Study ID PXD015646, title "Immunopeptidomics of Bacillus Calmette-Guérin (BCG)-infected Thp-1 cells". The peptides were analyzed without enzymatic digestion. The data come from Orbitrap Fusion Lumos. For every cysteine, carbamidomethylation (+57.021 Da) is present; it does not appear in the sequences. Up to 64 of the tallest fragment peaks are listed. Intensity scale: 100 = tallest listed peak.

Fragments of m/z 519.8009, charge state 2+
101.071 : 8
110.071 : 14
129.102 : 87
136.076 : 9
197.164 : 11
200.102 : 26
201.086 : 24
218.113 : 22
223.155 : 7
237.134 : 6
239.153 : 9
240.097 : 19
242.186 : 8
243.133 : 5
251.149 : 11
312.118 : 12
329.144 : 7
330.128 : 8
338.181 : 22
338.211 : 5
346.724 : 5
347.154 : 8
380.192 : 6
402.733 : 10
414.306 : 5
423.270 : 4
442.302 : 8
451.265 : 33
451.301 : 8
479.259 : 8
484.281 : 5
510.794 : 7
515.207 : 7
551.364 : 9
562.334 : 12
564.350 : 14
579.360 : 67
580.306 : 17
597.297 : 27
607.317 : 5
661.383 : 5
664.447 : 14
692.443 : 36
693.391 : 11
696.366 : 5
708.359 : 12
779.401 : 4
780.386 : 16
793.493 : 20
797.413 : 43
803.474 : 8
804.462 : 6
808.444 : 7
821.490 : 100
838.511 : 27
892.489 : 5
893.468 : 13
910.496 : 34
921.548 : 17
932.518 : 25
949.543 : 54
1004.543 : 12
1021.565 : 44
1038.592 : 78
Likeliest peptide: KLTVHIEQA
Assignment confidence: very strong
Cleavages seen: 8 of 8
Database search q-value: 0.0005
Protein match: Protocadherin Fat 1 (FAT1, Q14517)
Observed mass: 1037.587 Da
Assignments: 218.11 is y2+; 347.15 is y3+; 597.30 is y5+; 696.37 is y6+; 797.41 is y7+; 910.50 is y8+; 242.19 is b2+; 442.30 is b4+; 579.36 is b5+; 692.44 is b6+; 346.72 is b6++; 821.49 is b7+; 949.54 is b8+; 200.10 is y2-H2O+; 201.09 is y2-NH3+; 329.14 is y3-H2O+; 330.13 is y3-NH3+; 779.40 is y7-H2O+; 780.39 is y7-NH3+; 892.49 is y8-H2O+; 893.47 is y8-NH3+; 562.33 is b5-NH3+; 338.21 is b6-NH3++; 803.47 is b7-H2O+; 804.46 is b7-NH3+; 402.73 is b7-NH3++; 932.52 is b8-NH3+; 414.31 is a4+; 551.36 is a5+; 664.45 is a6+; 793.49 is a7+; 921.55 is a8+; 510.79 is precursor-H2O++; 1038.59 is precursor+; 223.16 is int(HI-CO); 237.13 is int(VH); 243.13 is int(IE); 251.15 is int(HI); 338.18 is int(TVH); 380.19 is int(HIE); 451.27 is int(LTVH); 479.26 is int(VHIE); 101.07 is Imm-Q; 110.07 is Imm-H